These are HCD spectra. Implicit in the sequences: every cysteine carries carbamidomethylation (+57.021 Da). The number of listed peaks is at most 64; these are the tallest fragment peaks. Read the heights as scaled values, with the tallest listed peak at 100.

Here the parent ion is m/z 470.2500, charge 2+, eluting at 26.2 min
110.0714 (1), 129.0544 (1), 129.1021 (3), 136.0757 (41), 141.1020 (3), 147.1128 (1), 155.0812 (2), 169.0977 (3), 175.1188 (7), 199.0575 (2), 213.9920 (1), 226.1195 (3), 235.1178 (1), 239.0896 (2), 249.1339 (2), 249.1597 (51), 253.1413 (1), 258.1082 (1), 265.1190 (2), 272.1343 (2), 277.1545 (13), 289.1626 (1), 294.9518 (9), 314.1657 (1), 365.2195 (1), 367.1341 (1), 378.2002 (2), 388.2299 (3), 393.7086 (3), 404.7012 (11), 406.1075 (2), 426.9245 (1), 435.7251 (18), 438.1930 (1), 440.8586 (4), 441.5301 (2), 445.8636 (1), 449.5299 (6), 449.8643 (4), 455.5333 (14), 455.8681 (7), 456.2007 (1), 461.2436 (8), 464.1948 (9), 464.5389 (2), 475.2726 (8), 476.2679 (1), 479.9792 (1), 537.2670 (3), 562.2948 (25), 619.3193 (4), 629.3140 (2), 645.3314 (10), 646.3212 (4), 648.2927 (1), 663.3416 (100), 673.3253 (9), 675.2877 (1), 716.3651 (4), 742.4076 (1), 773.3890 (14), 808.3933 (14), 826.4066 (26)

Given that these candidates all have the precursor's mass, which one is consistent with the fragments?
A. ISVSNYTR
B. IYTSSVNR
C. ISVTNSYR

Answer: B
Looking at matched b and y ions, we get 2 for A, 8 for B and 2 for C.

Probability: 99%
Ion assignments: 663.3416 y6, 249.1597 a2, 136.0757 imm. Y, 826.4066 y7, 562.2948 y5, 808.3933 y7-H2O, 277.1545 b2, 404.7012 y7-H2O 2+, 645.3314 y6-H2O, 461.2436 precursor-H2O 2+, 175.1188 y1, 646.3212 y6-NH3, 388.2299 y3, 378.2002 b3, 265.1190 int. YT, 272.1343 y2-NH3, 289.1626 y2